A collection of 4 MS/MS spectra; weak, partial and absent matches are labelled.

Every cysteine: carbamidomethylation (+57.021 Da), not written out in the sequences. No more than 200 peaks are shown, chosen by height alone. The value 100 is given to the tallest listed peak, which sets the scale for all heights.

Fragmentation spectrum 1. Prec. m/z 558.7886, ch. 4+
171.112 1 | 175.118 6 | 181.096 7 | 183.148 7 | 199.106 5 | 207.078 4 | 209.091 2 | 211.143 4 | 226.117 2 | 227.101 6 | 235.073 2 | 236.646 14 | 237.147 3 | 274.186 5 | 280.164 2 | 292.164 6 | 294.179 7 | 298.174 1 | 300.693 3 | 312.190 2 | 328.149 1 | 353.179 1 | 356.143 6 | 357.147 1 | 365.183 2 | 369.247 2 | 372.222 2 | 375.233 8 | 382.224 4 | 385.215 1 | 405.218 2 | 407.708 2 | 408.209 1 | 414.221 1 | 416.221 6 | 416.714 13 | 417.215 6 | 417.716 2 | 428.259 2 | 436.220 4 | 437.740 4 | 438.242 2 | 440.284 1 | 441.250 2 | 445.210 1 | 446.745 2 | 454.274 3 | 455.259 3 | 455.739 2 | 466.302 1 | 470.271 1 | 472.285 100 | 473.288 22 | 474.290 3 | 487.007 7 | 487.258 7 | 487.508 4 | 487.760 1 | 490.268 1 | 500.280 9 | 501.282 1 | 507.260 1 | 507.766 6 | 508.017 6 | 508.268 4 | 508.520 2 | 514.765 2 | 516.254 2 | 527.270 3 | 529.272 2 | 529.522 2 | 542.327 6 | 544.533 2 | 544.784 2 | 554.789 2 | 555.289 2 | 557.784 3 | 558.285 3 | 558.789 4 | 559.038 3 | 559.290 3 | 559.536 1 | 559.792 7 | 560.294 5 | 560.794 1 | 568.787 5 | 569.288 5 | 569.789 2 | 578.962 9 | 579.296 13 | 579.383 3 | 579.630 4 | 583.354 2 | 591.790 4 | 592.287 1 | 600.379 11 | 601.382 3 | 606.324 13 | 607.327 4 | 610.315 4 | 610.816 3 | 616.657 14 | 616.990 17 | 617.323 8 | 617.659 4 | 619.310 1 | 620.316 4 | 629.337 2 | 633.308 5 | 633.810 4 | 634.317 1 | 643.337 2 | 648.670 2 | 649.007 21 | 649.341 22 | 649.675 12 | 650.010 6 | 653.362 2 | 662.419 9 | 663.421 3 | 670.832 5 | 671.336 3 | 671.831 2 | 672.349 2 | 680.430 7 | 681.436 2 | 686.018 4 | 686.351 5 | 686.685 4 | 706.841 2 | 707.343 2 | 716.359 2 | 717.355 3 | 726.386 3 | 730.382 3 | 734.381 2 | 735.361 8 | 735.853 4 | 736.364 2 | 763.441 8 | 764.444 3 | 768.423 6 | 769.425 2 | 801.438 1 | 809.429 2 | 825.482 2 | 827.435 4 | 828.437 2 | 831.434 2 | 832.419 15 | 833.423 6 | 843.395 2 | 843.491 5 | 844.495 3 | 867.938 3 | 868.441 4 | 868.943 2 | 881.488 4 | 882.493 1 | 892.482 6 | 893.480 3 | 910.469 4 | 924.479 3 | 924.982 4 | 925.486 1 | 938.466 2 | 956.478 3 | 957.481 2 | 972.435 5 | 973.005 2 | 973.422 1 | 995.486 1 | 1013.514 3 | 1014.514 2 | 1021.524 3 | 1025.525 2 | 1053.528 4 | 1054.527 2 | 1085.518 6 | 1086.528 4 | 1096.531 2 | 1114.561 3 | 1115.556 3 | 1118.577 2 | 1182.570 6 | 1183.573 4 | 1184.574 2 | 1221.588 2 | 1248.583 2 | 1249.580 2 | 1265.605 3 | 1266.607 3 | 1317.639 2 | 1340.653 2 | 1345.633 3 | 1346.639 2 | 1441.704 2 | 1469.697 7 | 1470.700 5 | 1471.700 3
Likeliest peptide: GFT[Dehydrated]PLFRPDTPEEYKPTVR [fairly high]
Precursor mass error: -5.5 ppm | Bond coverage: 16 of 18
Fragment annotation: 472.285 is y4, 473.288 is y4+i, 649.341 is y16³⁺+i, 649.007 is y16³⁺, 616.990 is y15³⁺+i, 236.646 is y4²⁺, 616.657 is y15³⁺, 579.296 is y14³⁺+i, 649.675 is y16³⁺+2i, 600.379 is y5, 578.962 is y14³⁺, 617.323 is y15³⁺+2i, 763.441 is y6, 375.233 is y3, 487.258 is y16⁴⁺+i, 294.179 is internal T[Dehydrated]PL, 1469.697 is b13, 183.148 is internal PL-CO, 181.096 is internal T[Dehydrated]P, 487.007 is y16⁴⁺, 507.766 is y17⁴⁺, 356.143 is internal PEE, 227.101 is internal PE, 892.482 is y7, 292.164 is internal YK, 508.017 is y17⁴⁺+i, 650.010 is y16³⁺+3i, 175.118 is y1, 1470.700 is b13+i, 670.832 is b12²⁺, 274.186 is y2, 199.106 is internal TP, 868.441 is y14²⁺+i, 487.508 is y16⁴⁺+2i, 579.630 is y14³⁺+2i, 382.224 is y6²⁺, 508.268 is y17⁴⁺+2i, 558.789 is p⁴⁺, 617.659 is y15³⁺+3i, 610.315 is y10²⁺, 924.982 is y15²⁺+i, 437.740 is y7-H2O²⁺, 211.143 is internal PL, 559.038 is p⁴⁺+i, 300.693 is y5²⁺, 454.274 is y4-H2O, 726.386 is internal PLFRPD, 867.938 is y14²⁺, 237.147 is y4²⁺+i, 1114.561 is b10, 455.259 is y4-NH3, 671.336 is b12²⁺+i, 559.290 is p⁴⁺+2i, 924.479 is y15²⁺, 893.480 is y7+i, 1013.514 is b9, 474.290 is y4+2i, 601.382 is y5+i, 764.444 is y6+i, 1021.524 is y8, 1115.556 is b10+i, 1471.700 is b13+2i, 610.816 is y10²⁺+i, 583.354 is y5-NH3, 707.343 is y12-H2O²⁺, 438.242 is y7-H2O²⁺+i, 544.784 is y18⁴⁺+i, 1340.653 is b12, 1118.577 is y9, 280.164 is internal PTV-H2O, 973.005 is y16²⁺, 1014.514 is b9+i, 868.943 is y14²⁺+2i, 1441.704 is a13, 446.745 is y7²⁺, 209.091 is internal PE-H2O, 516.254 is internal FRPD, 544.533 is y18⁴⁺, 716.359 is y12²⁺, 508.520 is y17⁴⁺+3i, 441.250 is internal FT[Dehydrated]PL, 357.147 is internal PEE+i, 487.760 is y16⁴⁺+3i, 298.174 is internal PTV, 507.260 is b9²⁺, 171.112 is internal TP-CO, 559.536 is p⁴⁺+3i, 925.486 is y15²⁺+2i, 801.438 is b7, 328.149 is internal TPE

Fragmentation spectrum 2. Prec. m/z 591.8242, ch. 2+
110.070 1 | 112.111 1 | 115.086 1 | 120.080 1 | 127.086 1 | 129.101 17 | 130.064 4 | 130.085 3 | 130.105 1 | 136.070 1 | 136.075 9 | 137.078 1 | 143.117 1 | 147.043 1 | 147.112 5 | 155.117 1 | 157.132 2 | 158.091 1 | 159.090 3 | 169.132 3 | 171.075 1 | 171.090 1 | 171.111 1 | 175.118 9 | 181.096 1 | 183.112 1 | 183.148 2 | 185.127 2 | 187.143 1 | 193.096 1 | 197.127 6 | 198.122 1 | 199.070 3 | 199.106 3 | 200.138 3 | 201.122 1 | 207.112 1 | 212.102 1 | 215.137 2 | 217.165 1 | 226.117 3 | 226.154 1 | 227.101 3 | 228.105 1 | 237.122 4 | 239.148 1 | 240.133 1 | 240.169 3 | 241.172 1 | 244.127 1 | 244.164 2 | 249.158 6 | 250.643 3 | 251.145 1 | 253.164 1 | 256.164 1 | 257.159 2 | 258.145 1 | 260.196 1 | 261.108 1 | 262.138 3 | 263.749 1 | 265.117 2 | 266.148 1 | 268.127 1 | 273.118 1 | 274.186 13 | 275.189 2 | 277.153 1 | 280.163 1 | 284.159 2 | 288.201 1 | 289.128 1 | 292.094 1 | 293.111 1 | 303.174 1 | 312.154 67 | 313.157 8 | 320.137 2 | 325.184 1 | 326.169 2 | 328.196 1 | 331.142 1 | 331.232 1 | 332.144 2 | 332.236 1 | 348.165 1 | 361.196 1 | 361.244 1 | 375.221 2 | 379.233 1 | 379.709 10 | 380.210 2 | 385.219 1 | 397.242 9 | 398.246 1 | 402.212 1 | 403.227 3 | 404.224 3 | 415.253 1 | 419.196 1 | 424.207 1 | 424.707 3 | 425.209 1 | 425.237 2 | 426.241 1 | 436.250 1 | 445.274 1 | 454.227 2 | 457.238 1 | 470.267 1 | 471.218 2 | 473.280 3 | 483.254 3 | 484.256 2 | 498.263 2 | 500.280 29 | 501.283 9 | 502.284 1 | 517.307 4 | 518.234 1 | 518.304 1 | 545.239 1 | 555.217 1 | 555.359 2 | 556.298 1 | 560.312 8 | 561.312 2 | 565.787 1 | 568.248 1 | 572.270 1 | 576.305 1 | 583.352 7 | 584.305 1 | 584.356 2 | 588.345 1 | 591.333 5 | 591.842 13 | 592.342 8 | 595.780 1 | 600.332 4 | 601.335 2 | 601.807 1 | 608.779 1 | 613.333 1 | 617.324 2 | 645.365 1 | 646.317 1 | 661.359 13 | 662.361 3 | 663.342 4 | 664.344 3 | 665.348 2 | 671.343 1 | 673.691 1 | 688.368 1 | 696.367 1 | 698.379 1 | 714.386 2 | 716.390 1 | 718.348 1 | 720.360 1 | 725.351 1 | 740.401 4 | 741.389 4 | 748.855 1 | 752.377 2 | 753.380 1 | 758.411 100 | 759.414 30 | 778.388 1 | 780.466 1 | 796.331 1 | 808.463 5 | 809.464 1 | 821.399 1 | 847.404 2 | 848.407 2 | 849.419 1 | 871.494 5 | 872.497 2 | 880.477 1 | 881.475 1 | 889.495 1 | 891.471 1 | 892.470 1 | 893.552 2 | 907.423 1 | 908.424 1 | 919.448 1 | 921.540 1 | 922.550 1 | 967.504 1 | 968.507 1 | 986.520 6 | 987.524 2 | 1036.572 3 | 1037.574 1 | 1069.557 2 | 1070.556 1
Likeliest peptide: [Delta:H(2)C(2)]-LGDLPTSGQIR [medium]
Fragment annotation: 758.411 is y7, 312.154 is b3, 759.414 is y7+i, 661.359 is y6, 379.709 is y7²⁺, 397.242 is a4, 175.118 is y1, 560.312 is y5, 313.157 is b3+i, 197.127 is b2, 986.520 is y9, 871.494 is y8, 740.401 is y7-H2O, 741.389 is y7-NH3, 662.361 is y6+i, 169.132 is a2, 473.280 is y4, 199.106 is internal PT, 987.524 is y9+i, 425.237 is b4, 380.210 is y7²⁺+i, 471.218 is internal PTSGQ, 872.497 is y8+i, 561.312 is y5+i, 326.169 is internal DLP, 284.159 is a3, 171.111 is internal PT-CO, 968.507 is y9-H2O, 288.201 is y2, 158.091 is y1-NH3, 398.246 is y3-H2O, 426.241 is b4+i, 112.111 is a1, 436.250 is y8²⁺, 273.118 is internal SGQ, 181.096 is internal PT-H2O

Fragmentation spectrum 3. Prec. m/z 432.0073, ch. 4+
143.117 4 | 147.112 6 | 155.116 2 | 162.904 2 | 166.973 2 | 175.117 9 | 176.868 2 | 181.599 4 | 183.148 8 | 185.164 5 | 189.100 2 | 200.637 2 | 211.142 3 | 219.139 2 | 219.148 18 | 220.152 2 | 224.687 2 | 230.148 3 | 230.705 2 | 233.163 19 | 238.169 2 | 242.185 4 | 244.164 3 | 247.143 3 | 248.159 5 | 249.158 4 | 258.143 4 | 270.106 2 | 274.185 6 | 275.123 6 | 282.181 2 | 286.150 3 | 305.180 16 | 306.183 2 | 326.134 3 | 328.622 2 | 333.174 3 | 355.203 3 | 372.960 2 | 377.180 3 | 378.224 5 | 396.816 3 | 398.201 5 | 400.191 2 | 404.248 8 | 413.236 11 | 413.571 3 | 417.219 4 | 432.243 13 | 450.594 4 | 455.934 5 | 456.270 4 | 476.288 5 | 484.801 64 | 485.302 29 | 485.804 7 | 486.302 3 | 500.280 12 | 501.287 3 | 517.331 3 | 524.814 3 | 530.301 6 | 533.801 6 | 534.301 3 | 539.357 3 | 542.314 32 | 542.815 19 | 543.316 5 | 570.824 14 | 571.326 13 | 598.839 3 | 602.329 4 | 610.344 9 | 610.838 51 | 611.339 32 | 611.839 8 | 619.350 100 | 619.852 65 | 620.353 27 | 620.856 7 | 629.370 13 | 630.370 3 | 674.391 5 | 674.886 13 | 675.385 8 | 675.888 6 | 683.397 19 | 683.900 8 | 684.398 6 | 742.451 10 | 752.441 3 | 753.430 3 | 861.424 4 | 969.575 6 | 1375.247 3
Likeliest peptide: VFIKPGNGK[Acetyl]IVINQR [low]
Fragment annotation: 619.350 is y11²⁺, 619.852 is y11²⁺+i, 610.838 is y11-NH3²⁺, 611.339 is y11-NH3²⁺+i, 542.314 is y9²⁺, 620.353 is y11²⁺+2i, 542.815 is y9²⁺+i, 683.397 is y12²⁺, 219.148 is a2, 570.824 is y10²⁺, 571.326 is y10²⁺+i, 629.370 is y5, 674.886 is y12-NH3²⁺, 413.236 is y11³⁺, 742.451 is y6, 175.117 is y1, 683.900 is y12²⁺+i, 675.385 is y12-NH3²⁺+i, 611.839 is y11-NH3²⁺+2i, 620.856 is y11²⁺+3i, 533.801 is y9-NH3²⁺, 530.301 is y4, 675.888 is y12-NH3²⁺+2i, 969.575 is y8, 684.398 is y12²⁺+2i, 543.316 is y9²⁺+2i, 455.934 is y12³⁺, 143.117 is imm K(ac), 242.185 is internal IK, 417.219 is y3, 456.270 is y12³⁺+i, 247.143 is b2, 630.370 is y5+i, 534.301 is y9-NH3²⁺+i, 413.571 is y11³⁺+i, 286.150 is y2-NH3, 486.302 is internal FIKP, 400.191 is y3-NH3, 220.152 is a2+i

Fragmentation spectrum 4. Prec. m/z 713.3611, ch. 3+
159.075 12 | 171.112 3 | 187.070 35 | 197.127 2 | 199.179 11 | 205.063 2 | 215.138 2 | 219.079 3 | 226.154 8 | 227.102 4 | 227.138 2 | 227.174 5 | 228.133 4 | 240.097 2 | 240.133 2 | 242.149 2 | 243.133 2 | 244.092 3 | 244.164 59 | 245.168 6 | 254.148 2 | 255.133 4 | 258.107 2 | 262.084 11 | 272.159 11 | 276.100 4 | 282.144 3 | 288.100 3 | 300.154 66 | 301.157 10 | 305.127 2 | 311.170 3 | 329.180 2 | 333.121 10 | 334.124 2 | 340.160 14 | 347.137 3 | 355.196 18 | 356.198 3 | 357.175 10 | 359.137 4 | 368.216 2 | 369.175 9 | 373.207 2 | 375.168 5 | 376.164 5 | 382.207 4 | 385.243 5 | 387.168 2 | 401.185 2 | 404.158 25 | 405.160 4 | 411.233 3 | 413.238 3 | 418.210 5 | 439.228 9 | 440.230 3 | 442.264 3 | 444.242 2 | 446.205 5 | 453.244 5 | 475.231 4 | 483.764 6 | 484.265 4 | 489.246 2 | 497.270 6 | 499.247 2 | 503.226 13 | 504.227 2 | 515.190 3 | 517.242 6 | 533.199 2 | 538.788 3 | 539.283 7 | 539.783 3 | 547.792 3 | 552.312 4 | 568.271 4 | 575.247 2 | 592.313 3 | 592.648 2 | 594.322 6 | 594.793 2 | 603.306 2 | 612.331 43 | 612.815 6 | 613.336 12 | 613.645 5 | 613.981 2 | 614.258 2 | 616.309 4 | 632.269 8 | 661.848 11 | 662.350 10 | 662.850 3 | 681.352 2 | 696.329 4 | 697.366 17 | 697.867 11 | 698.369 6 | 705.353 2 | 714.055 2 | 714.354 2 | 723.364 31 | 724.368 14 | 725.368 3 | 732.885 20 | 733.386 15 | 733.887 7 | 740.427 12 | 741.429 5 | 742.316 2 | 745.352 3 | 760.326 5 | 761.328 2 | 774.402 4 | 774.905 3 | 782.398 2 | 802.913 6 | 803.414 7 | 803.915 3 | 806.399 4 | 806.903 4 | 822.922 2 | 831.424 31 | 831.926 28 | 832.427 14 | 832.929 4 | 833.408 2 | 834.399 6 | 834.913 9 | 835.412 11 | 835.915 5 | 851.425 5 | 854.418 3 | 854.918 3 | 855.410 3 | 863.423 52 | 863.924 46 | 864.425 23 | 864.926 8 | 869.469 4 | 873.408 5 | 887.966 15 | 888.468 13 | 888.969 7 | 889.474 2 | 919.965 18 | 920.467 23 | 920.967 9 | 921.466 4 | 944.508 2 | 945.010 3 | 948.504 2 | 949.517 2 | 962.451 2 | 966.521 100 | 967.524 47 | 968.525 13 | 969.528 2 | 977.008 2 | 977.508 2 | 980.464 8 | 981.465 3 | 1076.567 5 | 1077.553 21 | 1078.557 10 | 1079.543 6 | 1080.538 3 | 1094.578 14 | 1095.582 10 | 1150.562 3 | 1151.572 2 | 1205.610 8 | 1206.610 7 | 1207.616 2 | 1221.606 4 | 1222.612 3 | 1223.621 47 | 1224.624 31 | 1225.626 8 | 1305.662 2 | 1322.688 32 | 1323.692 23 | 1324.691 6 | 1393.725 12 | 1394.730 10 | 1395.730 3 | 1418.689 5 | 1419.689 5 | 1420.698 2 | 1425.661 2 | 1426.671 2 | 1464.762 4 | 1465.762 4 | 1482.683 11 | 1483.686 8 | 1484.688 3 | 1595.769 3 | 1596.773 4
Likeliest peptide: GEILGGM[Oxidation]AAVEQPEKPAAQ[Deamidated]PK [fairly high]
Precursor mass error: -5.2 ppm | Bond coverage: 17 of 20
Fragment annotation: 966.521 is y9, 300.154 is b3, 244.164 is y2, 863.423 is y17²⁺, 967.524 is y9+i, 1223.621 is y11, 863.924 is y17²⁺+i, 612.331 is y6, 187.070 is b2, 1322.688 is y12, 831.424 is y17-CH4SO²⁺, 1224.624 is y11+i, 831.926 is y17-CH4SO²⁺+i, 864.425 is y17²⁺+2i, 920.467 is y18²⁺+i, 1323.692 is y12+i, 1077.553 is y10-NH3, 732.885 is y14²⁺, 919.965 is y18²⁺, 355.196 is y3-H2O, 697.366 is y13²⁺, 887.966 is y18-CH4SO²⁺, 733.386 is y14²⁺+i, 832.427 is y17-CH4SO²⁺+2i, 1094.578 is y10, 888.468 is y18-CH4SO²⁺+i, 968.525 is y9+2i, 159.075 is a2, 1393.725 is y13, 613.336 is y6+i, 740.427 is y7, 262.084 is internal GGM[Oxidation], 272.159 is a3, 835.412 is y16²⁺+i, 199.179 is internal IL-CO, 661.848 is y12²⁺, 697.867 is y13²⁺+i, 1078.557 is y10-NH3+i, 662.350 is y12²⁺+i, 357.175 is internal VEQ, 1095.582 is y10+i, 301.157 is b3+i, 333.121 is internal GGM[Oxidation]A, 1394.730 is y13+i, 920.967 is y18²⁺+2i, 834.913 is y16²⁺, 369.175 is internal PAAQ[Deamidated], 864.926 is y17²⁺+3i, 1205.610 is y11-H2O, 1225.626 is y11+2i, 226.154 is y2-H2O, 1206.610 is y11-H2O+i, 803.414 is y16-CH4SO²⁺+i, 539.283 is y10-NH3²⁺, 888.969 is y18-CH4SO²⁺+2i, 733.887 is y14²⁺+2i, 594.322 is internal PEKPAA, 483.764 is y9²⁺, 802.913 is y16-CH4SO²⁺, 1324.691 is y12+2i, 698.369 is y13²⁺+2i, 245.168 is y2+i, 613.645 is y18³⁺, 375.168 is internal LGGM[Oxidation], 227.174 is internal IL, 1076.567 is y10-H2O, 385.243 is a4, 741.429 is y7+i, 835.915 is y16²⁺+2i, 806.903 is y15²⁺+i, 869.469 is y8, 806.399 is y15²⁺, 276.100 is internal GM[Oxidation]A, 1464.762 is y14, 228.133 is internal LGG, 1465.762 is y14+i, 921.466 is y18²⁺+3i, 227.102 is internal PE, 832.929 is y17-CH4SO²⁺+3i, 774.402 is y15-CH4SO²⁺, 484.265 is y9²⁺+i, 745.352 is b8, 539.783 is y10-NH3²⁺+i, 219.079 is internal M[Oxidation]A, 854.918 is y17-H2O²⁺+i, 347.137 is internal GM[Oxidation]AA, 538.788 is y10-H2O²⁺, 854.418 is y17-H2O²⁺, 282.144 is b3-H2O, 1395.730 is y13+2i, 547.792 is y10²⁺, 774.905 is y15-CH4SO²⁺+i, 413.238 is b4, 356.198 is y3-H2O+i, 662.850 is y12²⁺+2i, 803.915 is y16-CH4SO²⁺+2i, 171.112 is internal LG, 444.242 is y4, 1305.662 is y12-NH3, 215.138 is internal EI-CO, 240.133 is internal PAA, 613.981 is y18³⁺+i, 373.207 is y3, 1207.616 is y11-H2O+2i, 681.352 is b8-CH4SO, 948.504 is y9-H2O, 603.306 is y11-H2O²⁺, 240.097 is internal EQ-H2O, 243.133 is internal EI, 258.107 is internal EQ, 334.124 is internal GGM[Oxidation]A+i, 242.149 is internal AAV, 205.063 is internal GM[Oxidation], 889.474 is y18-CH4SO²⁺+3i, 227.138 is y2-NH3, 969.528 is y9+3i

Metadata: Digest: trypsin. For these measurements the instrument was Orbitrap Fusion Lumos and fragmentation was done by HCD.